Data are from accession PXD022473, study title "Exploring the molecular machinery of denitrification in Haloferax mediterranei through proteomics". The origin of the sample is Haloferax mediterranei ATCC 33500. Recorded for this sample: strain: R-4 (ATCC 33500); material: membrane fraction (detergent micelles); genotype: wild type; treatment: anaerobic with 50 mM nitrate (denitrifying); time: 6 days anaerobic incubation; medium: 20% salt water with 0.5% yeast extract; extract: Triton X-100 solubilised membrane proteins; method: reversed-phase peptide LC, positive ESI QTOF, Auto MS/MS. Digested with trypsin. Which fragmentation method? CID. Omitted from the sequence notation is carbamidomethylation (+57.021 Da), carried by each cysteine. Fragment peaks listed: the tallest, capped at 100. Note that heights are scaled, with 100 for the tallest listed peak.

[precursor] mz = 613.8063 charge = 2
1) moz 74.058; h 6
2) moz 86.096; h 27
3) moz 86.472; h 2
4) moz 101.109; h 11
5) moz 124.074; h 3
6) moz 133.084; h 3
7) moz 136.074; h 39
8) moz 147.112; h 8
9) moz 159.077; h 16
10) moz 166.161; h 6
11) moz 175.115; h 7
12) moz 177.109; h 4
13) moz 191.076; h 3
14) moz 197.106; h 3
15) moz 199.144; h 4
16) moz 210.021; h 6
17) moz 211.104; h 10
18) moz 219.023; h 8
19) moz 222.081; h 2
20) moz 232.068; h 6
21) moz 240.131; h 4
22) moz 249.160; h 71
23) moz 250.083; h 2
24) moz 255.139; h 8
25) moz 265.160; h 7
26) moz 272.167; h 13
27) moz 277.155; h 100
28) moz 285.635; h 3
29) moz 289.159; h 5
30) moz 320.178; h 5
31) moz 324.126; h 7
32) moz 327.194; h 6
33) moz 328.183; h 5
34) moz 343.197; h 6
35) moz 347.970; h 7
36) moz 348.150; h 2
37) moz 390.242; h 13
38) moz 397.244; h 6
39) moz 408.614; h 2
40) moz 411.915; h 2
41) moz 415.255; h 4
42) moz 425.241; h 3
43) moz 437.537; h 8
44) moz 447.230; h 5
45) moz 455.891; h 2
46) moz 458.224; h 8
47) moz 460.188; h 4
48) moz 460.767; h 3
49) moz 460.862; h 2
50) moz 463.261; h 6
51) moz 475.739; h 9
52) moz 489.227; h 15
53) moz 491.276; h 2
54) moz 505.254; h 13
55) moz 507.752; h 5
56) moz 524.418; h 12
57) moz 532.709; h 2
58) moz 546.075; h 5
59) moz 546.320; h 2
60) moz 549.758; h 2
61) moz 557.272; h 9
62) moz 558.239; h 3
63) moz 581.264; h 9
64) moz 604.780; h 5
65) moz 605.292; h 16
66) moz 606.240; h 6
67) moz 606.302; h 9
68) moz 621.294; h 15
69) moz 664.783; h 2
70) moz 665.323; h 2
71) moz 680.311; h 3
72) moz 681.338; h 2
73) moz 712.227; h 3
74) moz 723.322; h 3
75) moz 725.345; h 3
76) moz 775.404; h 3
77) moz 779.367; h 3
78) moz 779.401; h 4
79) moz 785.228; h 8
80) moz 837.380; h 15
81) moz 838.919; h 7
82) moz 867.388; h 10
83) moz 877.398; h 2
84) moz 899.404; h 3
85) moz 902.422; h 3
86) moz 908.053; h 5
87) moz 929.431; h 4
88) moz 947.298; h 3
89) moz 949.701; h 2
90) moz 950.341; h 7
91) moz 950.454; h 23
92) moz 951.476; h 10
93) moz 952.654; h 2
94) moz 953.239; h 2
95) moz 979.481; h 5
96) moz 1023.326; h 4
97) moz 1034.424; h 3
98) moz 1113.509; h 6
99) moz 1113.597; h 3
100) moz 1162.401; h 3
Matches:
- LYLDTYDAPR (confident)
Modifications: none
Share of listed intensity explained: 47%
Cleavages seen: 6 of 9
Protein: 3-ketoacyl-CoA thiolase (phaAa, I3R3D1)
Measured neutral mass: 1225.598 Da
Stretches of unproven order: D4-T5, Y6-A8
Peaks accounted for: 277.155 = b2; 249.160 = a2; 136.074 = imm. Y; 86.096 = imm. L/I; 950.454 = y8; 605.292 = parent-NH3 2+; 621.294 = y5; 837.380 = y7; 390.242 = b3; 272.167 = y2; 557.272 = y9 2+; 475.739 = y8 2+; 606.302 = b5; 175.115 = y1; 1113.509 = y9